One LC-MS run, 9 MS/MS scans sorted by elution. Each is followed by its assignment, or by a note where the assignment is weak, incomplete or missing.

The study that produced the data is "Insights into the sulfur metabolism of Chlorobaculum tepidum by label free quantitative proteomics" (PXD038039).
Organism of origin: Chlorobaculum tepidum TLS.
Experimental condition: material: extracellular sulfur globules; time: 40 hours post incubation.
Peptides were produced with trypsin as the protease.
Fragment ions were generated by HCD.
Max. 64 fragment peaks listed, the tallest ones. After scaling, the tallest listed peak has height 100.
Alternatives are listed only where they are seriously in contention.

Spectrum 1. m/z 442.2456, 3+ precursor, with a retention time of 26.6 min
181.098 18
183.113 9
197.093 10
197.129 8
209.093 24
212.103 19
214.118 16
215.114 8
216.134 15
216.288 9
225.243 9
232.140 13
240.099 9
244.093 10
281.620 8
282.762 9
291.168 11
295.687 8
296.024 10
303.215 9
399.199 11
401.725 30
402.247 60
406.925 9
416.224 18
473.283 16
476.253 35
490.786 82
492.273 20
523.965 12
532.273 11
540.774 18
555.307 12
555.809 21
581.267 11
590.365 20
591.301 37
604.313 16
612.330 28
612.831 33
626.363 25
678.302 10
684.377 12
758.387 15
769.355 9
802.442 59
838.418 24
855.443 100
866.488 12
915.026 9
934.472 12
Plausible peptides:
* (-17.03)-QPVSKPDSSLKR | 0.90
Precursor error: +0.2 ppm
Assigned peaks: 303.215 is y2, 590.365 is y5, 295.687 is y5 2+, 802.442 is y7, 401.725 is y7 2+, 209.093 is b2, 181.098 is a2

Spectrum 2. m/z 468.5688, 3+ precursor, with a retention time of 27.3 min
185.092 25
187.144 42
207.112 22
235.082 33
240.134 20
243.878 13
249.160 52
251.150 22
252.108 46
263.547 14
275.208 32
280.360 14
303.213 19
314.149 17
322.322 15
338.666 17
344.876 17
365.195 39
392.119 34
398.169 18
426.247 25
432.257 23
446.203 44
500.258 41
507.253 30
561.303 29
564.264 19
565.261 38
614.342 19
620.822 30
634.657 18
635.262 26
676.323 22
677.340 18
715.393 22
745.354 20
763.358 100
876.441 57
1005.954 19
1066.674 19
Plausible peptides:
* YLNHLSDEERK | 0.99
Precursor error: +0.3 ppm
Assigned peaks: 303.213 is y2, 432.257 is y3, 561.303 is y4, 676.323 is y5, 338.666 is y5 2+, 763.358 is y6, 876.441 is y7, 507.253 is y8 2+, 620.822 is y10 2+, 745.354 is y6-H2O, 249.160 is a2, 365.195 is int(LNH)

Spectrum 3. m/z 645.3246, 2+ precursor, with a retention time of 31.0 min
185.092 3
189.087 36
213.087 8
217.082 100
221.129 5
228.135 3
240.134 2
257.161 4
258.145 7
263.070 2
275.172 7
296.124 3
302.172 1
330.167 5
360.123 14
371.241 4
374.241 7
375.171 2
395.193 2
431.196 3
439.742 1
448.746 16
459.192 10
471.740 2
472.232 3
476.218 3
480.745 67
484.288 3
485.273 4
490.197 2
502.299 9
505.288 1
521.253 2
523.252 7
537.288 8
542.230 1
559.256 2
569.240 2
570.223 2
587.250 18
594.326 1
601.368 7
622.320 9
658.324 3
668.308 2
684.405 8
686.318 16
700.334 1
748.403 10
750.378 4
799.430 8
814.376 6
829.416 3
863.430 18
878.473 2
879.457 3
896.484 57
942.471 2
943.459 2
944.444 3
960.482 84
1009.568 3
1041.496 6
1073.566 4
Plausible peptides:
* SEIPDM(+15.99)VQVQK | 0.99
Precursor error: +1.0 ppm
Assigned peaks: 275.172 is y2, 374.241 is y3, 502.299 is y4, 601.368 is y5, 748.403 is y6, 863.430 is y7, 960.482 is y8, 480.745 is y8 2+, 1073.566 is y9, 537.288 is y9 2+, 217.082 is b2, 330.167 is b3, 257.161 is y2-H2O, 258.145 is y2-NH3, 484.288 is y4-H2O, 485.273 is y4-NH3, 684.405 is y6-CH4SO, 799.430 is y7-CH4SO, 896.484 is y8-CH4SO, 942.471 is y8-H2O, 943.459 is y8-NH3, 448.746 is y8-CH4SO 2+, 471.740 is y8-H2O 2+, 472.232 is y8-NH3 2+, 1009.568 is y9-CH4SO, 505.288 is y9-CH4SO 2+, 189.087 is a2, 302.172 is a3, 185.092 is int(PD-CO), 213.087 is int(PD), 228.135 is int(VQ), 263.070 is int(DM(+15.99)), 360.123 is int(PDM(+15.99)), 375.171 is int(M(+15.99)VQ), 459.192 is int(PDM(+15.99)V), 490.197 is int(DM(+15.99)VQ), 587.250 is int(PDM(+15.99)VQ), 686.318 is int(PDM(+15.99)VQV)
Probable second peptide in the scan: TFPDNTQDPVR/2 at m/z 645.31, with 371.241 is y3, 829.416 is y7, 944.444 is y8, 1041.496 is y9

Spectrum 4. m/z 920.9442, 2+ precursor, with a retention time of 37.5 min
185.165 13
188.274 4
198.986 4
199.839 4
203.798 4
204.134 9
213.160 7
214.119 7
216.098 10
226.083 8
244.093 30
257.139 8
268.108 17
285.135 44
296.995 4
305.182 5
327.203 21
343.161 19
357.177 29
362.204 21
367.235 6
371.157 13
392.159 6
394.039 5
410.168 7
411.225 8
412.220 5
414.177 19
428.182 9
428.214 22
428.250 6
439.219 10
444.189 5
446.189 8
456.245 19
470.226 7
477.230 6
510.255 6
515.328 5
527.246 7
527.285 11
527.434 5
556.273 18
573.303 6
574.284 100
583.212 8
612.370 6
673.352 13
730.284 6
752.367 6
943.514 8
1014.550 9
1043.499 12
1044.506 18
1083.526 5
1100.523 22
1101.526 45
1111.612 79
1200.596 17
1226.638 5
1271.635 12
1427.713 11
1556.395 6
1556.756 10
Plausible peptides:
* FHESNDPAGLEEQVLR | 0.90
Precursor error: -0.7 ppm
Assigned peaks: 515.328 is y4, 943.514 is y8, 1014.550 is y9, 1111.612 is y10, 1226.638 is y11, 1427.713 is y13, 1556.756 is y14, 285.135 is b2, 414.177 is b3, 730.284 is b6, 257.139 is a2, 357.177 is int(EQV)
Probable second peptide in the scan: IVNELAVGPASDVPNGTGK/2 at m/z 919.49, with 204.134 is y2, 213.160 is b2, 305.182 is y3, 327.203 is b3, 362.204 is y4, 456.245 is b4, 573.303 is y6

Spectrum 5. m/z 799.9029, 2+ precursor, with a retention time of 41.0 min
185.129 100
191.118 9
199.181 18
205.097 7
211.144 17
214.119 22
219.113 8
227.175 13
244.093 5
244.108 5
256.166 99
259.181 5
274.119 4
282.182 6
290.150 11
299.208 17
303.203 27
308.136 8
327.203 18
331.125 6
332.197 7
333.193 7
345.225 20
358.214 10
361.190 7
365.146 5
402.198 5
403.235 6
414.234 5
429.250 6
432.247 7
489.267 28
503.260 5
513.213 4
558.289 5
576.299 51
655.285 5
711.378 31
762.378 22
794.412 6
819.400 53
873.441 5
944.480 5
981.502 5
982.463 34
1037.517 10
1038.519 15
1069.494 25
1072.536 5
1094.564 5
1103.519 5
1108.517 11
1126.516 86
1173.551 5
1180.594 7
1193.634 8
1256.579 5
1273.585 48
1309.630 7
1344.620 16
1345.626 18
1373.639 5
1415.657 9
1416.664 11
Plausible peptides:
* LLEAAGWM(+15.99)PGPDGIR | 0.60
* anything else | 0.40
Assigned peaks: 345.225 is y3, 711.378 is y7, 227.175 is b2, 794.412 is y8-CH4SO, 1037.517 is y10-CH4SO, 199.181 is a2
Probable second peptide in the scan: LAAAFGSYGWSGEGVK/2 at m/z 800.39, with 185.129 is b2, 256.166 is b3, 303.203 is y3, 327.203 is b4, 432.247 is y4, 489.267 is y5, 576.299 is y6, 762.378 is y7, 819.400 is y8, 982.463 is y9, 1069.494 is y10, 1126.516 is y11, 1273.585 is y12, 1344.620 is y13, 1415.657 is y14

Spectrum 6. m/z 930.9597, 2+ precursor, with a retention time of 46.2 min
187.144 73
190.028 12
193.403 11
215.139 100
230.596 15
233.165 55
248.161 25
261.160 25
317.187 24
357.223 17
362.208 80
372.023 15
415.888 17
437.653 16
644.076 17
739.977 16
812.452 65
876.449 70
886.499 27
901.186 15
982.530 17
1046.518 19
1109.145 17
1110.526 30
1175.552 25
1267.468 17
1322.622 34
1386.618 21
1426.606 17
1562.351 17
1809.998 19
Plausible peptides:
* TIFIFESM(+15.99)PEAM(+15.99)ALTK | 0.90
Precursor error: -0.0 ppm
Assigned peaks: 248.161 is y2, 876.449 is y8, 1110.526 is y10, 1386.618 is y12, 215.139 is b2, 362.208 is b3, 812.452 is y8-CH4SO, 1046.518 is y10-CH4SO, 1322.622 is y12-CH4SO, 187.144 is a2, 233.165 is int(IF-CO), 261.160 is int(IF)

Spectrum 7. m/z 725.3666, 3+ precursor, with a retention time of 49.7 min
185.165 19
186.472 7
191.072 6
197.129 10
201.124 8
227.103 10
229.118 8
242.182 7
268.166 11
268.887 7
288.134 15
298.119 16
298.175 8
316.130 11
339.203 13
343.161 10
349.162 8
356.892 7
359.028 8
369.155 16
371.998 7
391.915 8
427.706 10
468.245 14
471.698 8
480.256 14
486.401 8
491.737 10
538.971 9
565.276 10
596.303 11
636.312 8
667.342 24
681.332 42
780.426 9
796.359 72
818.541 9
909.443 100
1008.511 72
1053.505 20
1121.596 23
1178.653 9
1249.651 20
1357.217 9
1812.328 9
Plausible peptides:
* EWAPVAAEAGAIVIDNSSAFR | 0.90
Precursor error: -1.1 ppm
Assigned peaks: 480.256 is y4, 681.332 is y6, 796.359 is y7, 909.443 is y8, 1008.511 is y9, 1121.596 is y10, 1249.651 is y12, 316.130 is b2, 1053.505 is b11, 298.119 is b2-H2O, 369.155 is b3-H2O, 565.276 is b5-H2O, 636.312 is b6-H2O, 288.134 is a2, 197.129 is int(PV), 201.124 is int(ID-CO), 229.118 is int(ID), 268.166 is int(APV), 339.203 is int(APVA), 343.161 is int(IDN), 468.245 is int(PVAAE)

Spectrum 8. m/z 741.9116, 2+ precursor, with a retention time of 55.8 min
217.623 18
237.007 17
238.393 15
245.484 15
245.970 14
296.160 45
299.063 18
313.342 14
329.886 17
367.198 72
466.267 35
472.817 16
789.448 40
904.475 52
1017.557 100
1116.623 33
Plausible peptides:
* (-17.03)-QALAVLDTSIAELR | 0.90
Precursor error: -0.2 ppm
Assigned peaks: 789.448 is y7, 904.475 is y8, 1017.557 is y9, 1116.623 is y10, 296.160 is b3, 367.198 is b4, 466.267 is b5

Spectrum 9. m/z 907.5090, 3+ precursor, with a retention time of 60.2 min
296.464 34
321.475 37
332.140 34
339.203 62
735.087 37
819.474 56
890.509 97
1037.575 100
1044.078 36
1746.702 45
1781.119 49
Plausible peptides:
* LGANPVPIQIPIGQGEVFAGFVDLIR | 0.60
* anything else | 0.40
Assigned peaks: 819.474 is y7, 1037.575 is y9, 890.509 is b9, 339.203 is int(PIQ)